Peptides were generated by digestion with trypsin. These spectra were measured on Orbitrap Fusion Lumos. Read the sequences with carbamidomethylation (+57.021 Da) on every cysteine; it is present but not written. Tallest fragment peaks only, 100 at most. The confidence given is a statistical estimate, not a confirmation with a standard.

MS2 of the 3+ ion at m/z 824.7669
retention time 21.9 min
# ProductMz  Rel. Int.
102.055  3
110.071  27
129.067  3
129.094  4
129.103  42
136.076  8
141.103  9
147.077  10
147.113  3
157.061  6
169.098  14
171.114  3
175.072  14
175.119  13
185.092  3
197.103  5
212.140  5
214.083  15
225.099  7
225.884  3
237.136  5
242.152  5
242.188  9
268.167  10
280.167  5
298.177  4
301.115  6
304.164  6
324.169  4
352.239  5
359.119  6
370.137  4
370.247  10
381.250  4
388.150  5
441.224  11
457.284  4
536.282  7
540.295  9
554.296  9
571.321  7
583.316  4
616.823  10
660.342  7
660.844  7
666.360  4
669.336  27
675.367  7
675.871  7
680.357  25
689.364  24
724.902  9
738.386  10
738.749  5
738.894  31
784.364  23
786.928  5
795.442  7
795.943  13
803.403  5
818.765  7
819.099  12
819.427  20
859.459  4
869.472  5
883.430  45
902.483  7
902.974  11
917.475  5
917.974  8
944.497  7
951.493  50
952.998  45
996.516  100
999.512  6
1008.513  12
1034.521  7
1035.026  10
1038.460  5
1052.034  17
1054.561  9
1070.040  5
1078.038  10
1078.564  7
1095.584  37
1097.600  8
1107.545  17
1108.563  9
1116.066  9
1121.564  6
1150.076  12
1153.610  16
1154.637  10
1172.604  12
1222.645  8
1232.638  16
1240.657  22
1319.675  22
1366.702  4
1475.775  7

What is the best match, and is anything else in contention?
KLQSNPSLEGVSHVIVDEVHER - confident

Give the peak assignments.
102.055 = imm E, 110.071 = imm H, 175.119 = y1, 185.092 = PS internal, 197.103 = SH-CO internal, 225.099 = SH internal, 237.136 = HV internal, 242.152 = LQ internal, 242.188 = b2, 280.167 = PSL-H2O internal, 298.177 = PSL internal, 304.164 = y2, 324.169 = VSH internal, 352.239 = b3-H2O, 370.247 = b3, 441.224 = y3, 457.284 = b4, 540.295 = y4, 554.296 = b5-NH3, 571.321 = b5, 583.316 = PSLEGV internal, 616.823 = y10(2+), 660.342 = y11(2+), 660.844 = y11(2+) M+1, 669.336 = y5, 680.357 = b13-H2O(2+), 689.364 = b13(2+), 738.386 = y13(2+), 738.894 = b14(2+), 784.364 = y6, 786.928 = b15-NH3(2+), 795.442 = b15(2+), 795.943 = b15(2+) M+1, 818.765 = p-H2O(3+), 819.099 = p-NH3(3+), 819.427 = p-NH3(3+) M+1, 859.459 = y15(2+), 883.430 = y7, 902.483 = b17(2+), 902.974 = y16(2+), 951.493 = y17(2+), 996.516 = y8, 999.512 = y18-H2O(2+), 1008.513 = y18(2+), 1052.034 = y19(2+), 1054.561 = b10, 1078.564 = y9-NH3, 1095.584 = y9, 1107.545 = y20-NH3(2+), 1116.066 = y20(2+), 1153.610 = b11, 1172.604 = y21(2+), 1222.645 = b12-H2O, 1232.638 = y10, 1240.657 = b12, 1319.675 = y11, 1475.775 = y13

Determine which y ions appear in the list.
y1, y2, y3, y4, y5, y6, y7, y8, y9, y10, y11, y13, y15, y16, y17, y18, y19, y20 and y21.